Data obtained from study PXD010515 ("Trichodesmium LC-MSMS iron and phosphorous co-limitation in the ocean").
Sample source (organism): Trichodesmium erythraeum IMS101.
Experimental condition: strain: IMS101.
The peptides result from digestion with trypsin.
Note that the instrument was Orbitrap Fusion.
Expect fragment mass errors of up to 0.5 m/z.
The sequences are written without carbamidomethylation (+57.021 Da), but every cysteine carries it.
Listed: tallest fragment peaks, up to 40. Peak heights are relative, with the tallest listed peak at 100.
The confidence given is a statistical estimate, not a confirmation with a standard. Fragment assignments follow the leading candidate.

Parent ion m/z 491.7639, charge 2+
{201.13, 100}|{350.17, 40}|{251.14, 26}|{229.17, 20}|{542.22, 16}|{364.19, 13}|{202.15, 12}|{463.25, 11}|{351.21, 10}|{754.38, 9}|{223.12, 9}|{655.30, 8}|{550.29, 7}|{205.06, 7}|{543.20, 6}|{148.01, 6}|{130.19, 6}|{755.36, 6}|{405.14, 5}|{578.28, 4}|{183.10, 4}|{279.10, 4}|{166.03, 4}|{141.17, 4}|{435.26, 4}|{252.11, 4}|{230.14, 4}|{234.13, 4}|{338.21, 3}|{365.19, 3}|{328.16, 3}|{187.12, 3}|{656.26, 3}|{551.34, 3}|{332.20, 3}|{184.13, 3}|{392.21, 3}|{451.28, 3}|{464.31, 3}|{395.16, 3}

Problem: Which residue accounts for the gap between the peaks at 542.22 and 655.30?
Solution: Measured gap 113.08 versus residue mass 113.08: a match to leucine or isoleucine (L/I).

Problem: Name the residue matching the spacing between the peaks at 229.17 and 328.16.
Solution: Peak-to-peak difference 98.99; matches valine (V), residue mass 99.07.

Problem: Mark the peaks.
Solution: 148.01 [y1], 205.06 [y2], 405.14 [y4], 542.22 [y5], 655.30 [y6], 754.38 [y7], 229.17 [b2], 328.16 [b3], 578.28 [b5], 187.12 [y2-H2O], 201.13 [a2], 550.29 [a5], 543.20 [y5 13C], 656.26 [y6 13C], 755.36 [y7 13C]

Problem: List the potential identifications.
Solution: DLVIHISGE, probability 0.99

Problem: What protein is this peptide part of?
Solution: Secondary thiamine-phosphate synthase enzyme (Tery_4457, Q10WD0), residues 130 to 138.

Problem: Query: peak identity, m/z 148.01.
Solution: The ion y1 accounts for m/z 148.01: the last residue (E), charge 1+.

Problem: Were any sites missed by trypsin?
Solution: Count: 0.

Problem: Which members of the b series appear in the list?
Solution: b2, b3 and b5.